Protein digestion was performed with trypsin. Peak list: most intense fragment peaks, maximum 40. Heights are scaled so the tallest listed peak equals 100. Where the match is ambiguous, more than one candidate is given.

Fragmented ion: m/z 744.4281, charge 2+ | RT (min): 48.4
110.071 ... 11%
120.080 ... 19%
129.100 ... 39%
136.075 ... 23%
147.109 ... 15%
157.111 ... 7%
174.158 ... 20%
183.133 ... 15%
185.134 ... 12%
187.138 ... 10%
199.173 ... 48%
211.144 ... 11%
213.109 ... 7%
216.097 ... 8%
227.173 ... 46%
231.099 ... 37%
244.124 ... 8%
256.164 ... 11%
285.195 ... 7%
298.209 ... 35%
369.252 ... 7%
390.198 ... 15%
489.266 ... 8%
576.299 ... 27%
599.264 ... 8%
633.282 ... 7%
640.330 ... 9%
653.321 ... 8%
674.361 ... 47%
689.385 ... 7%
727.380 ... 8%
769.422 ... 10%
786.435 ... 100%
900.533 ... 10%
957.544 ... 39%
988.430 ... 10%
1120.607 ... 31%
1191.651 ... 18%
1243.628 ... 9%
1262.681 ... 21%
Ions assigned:
immonium Y: 136.08
b2+: 227.17
internal-LAA: 256.16
b3+: 298.21
b4+: 369.25
y3+: 390.20
y4+: 489.27
y5+: 576.30
internal-PISVNE: 640.33
y6+: 689.39
y7-NH3+: 769.42
y7+: 786.44
Top candidate: ILAAYGLPISVNEK
ID confidence: 0.99
Alternatives: none
Chemical formula: C69H114N16O20
Calculated monoisotopic mass: 1486.8395 Da
Intensity explained: 38%
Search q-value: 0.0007
Measured neutral mass: 1486.842 Da